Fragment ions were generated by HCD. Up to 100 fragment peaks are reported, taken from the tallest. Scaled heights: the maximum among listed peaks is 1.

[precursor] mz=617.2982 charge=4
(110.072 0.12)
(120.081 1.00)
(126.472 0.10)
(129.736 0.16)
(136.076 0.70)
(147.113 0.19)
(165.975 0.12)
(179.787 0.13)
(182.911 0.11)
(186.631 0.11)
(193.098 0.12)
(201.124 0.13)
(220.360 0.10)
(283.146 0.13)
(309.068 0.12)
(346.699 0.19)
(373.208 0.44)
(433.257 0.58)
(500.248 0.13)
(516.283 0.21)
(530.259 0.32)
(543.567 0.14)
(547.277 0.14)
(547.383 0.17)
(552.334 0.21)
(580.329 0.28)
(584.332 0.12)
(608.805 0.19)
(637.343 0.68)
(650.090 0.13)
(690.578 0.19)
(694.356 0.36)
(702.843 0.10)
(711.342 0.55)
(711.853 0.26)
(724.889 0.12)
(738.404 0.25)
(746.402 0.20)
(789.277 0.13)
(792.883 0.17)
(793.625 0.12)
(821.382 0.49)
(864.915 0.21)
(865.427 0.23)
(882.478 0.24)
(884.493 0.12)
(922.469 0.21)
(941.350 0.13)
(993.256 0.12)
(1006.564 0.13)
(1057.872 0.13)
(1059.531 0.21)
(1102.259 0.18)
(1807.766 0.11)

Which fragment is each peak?
y1	147.113
y3	373.208
y5	547.277
y8	922.469
y9	1059.531
y9 2+	530.259
y12 2+	711.342
y13 2+	792.883
y14 2+	821.382
b3	433.257
b4	580.329
b5	637.343
b6	738.404
b8-NH3	865.427
a4	552.334
H immonium	110.072
F immonium	120.081
Y immonium	136.076

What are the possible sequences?
RLYFGTSGYFSQHDLFSSPEK - very high